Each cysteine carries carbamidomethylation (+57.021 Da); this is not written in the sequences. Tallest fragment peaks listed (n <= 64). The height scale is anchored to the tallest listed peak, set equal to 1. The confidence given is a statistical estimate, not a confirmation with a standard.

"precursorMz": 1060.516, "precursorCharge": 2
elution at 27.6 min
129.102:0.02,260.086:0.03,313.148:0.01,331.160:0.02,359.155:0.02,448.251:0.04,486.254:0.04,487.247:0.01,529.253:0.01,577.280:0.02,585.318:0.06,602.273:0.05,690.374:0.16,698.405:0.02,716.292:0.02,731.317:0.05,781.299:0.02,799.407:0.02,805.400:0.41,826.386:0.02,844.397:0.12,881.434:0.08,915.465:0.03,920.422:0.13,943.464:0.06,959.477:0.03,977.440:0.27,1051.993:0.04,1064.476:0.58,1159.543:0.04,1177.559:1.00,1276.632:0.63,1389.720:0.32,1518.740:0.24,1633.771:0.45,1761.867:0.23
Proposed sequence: SDGVKDELVLSGN(+0.98)DIESVSR 99%
PTMs: deamidation on N13 | Formula: C87H146N24O37 | Monoisotopic mass: 2119.0281 Da | Backbone bonds with an ion: 15 of 19 | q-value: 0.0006 | Residues whose order the peaks leave open: S1-D2, S17-R20
Matched peaks:
m/z 448.251: y(4)
m/z 577.280: y(5)
m/z 690.374: y(6)
m/z 805.400: y(7)
m/z 920.422: y(8)
m/z 977.440: y(9)
m/z 1064.476: y(10)
m/z 1177.559: y(11)
m/z 1276.632: y(12)
m/z 1389.720: y(13)
m/z 1518.740: y(14)
m/z 1633.771: y(15)
m/z 1761.867: y(16)
m/z 881.434: y(16)++
m/z 959.477: y(18)++
m/z 260.086: b(3)
m/z 359.155: b(4)
m/z 487.247: b(5)
m/z 602.273: b(6)
m/z 731.317: b(7)
m/z 844.397: b(8)
m/z 943.464: b(9)
m/z 1159.543: y(11)-H2O
m/z 826.386: b(8)-H2O
m/z 331.160: a(4)
m/z 915.465: a(9)
m/z 1051.993: p-NH3++
m/z 486.254: int. KDEL

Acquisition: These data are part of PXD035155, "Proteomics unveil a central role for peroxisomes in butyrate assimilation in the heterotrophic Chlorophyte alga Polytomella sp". Biological source: Polytomella sp. SAG 198.80. The sample: strain: SAG 198.80; material: cells; medium: HAP medium with acetate (1 gC/L); time: exponential growth phase. Protein digestion was performed with trypsin. The measurements were made on Q Exactive HF.